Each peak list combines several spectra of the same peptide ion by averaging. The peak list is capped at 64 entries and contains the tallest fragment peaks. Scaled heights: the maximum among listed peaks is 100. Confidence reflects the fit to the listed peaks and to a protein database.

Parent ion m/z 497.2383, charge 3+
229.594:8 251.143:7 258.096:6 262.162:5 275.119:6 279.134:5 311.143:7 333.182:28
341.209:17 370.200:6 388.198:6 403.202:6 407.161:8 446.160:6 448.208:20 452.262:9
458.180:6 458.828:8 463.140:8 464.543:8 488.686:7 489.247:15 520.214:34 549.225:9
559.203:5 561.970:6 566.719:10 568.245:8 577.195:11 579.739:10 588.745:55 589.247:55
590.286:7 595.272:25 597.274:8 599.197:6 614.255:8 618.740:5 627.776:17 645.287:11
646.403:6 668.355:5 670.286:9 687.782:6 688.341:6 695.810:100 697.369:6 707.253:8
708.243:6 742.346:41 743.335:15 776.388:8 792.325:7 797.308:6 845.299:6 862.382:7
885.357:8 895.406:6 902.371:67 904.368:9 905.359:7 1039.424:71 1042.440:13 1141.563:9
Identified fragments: y3+ +GTR = 333.182; y4+ +D = 448.208; y5+ +F = 595.272; y6+ +F = 742.346; y7+ +C(+57.02) = 902.371; y8+ +H = 1039.424; y8++ = 520.214; y9++ +H = 588.745; y10++ +I = 645.287; y11++ +T = 695.810; b7+ = 895.406; y9-H2O++ = 579.739; internal IH = 251.143; internal HH = 275.119; internal IHH = 388.198; internal TIHH = 489.247; y9++ 13C = 589.247
Leading candidate: VTIHHC(+57.02)FFDGTR
Confidence: very strong
PTMs: carbamidomethylation on C6
Calculated monoisotopic mass: 1488.6932 Da
Bond coverage: 9 of 11
Order not shown by the fragments: G10-R12

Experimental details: Sample origin: Zea mays. Ions fragmented via CID.